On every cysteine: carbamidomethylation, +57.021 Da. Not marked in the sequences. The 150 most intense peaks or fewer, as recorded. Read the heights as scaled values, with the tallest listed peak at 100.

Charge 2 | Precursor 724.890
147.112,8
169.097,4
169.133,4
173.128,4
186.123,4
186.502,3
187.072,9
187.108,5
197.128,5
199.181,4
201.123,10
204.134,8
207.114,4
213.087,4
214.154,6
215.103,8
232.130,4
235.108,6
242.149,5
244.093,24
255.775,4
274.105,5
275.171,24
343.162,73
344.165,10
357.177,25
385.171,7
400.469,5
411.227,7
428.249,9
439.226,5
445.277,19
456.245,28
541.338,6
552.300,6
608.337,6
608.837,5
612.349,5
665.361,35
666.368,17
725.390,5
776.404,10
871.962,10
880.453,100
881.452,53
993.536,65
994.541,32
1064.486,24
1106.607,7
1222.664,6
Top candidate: VDQLISQGYGLAGK
ID confidence: near certain, 99%
Chemical formula: C64H105N17O21; Share of listed intensity explained: 79%; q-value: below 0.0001; Protein: Organic solvent ABC transporter substrate-binding protein (B9G79_00645, A0A1Z3N3Y3); Location: 141-154
Fragment annotation:
m/z 147.112: y1
m/z 173.128: IS-CO internal
m/z 186.123: y2-H2O
m/z 187.108: a2
m/z 201.123: IS internal
m/z 204.134: y2
m/z 214.154: QL-CO internal
m/z 215.103: b2
m/z 242.149: QL internal
m/z 244.093: DQ internal
m/z 275.171: y3
m/z 343.162: b3
m/z 344.165: b3 M+1
m/z 357.177: DQL internal
m/z 428.249: y5-NH3
m/z 445.277: y5
m/z 456.245: b4
m/z 552.300: b5-NH3
m/z 608.337: y6
m/z 665.361: y7
m/z 666.368: y7 M+1
m/z 880.453: y9
m/z 881.452: y9 M+1
m/z 993.536: y10
m/z 994.541: y10 M+1

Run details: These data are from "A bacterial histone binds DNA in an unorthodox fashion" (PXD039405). The sample: organism: Bdellovibrio bacteriovorus; material: cells; extract: whole cell extract; method: Q Exactive, HCD, 120 min gradient. enzyme=trypsin. Fragmentation | HCD.